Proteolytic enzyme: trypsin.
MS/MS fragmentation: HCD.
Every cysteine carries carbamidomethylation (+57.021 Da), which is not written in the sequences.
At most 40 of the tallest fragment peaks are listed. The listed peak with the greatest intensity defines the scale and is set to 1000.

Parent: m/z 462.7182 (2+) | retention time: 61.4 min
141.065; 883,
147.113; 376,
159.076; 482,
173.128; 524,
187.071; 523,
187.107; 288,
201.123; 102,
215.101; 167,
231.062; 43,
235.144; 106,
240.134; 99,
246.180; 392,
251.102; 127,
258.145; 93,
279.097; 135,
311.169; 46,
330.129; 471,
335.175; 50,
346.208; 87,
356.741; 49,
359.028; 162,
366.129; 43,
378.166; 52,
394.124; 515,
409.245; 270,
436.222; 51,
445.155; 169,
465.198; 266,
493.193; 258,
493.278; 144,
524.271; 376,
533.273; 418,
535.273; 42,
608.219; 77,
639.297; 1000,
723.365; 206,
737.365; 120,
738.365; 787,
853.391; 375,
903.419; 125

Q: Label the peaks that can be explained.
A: 639.297 is y5, 738.365 is y6, 187.071 is b2, 394.124 is internal DDY, 159.076 is a2, 330.129 is internal DVD, 246.180 is y2, 524.271 is y4, 147.113 is y1, 853.391 is y7, 187.107 is internal DV-CO, 409.245 is y3, 493.193 is internal VDDY, 445.155 is internal DVDD, 215.101 is internal DV, 279.097 is internal DY, 251.102 is internal DY-CO, 258.145 is a3, 378.166 is internal DYV, 231.062 is internal DD

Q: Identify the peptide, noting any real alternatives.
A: ADVDDYVK
Conf.: 0.99
Also possible: -

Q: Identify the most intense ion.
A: m/z 639.297 is y5: the last 5 residues (DDYVK), charge 1+.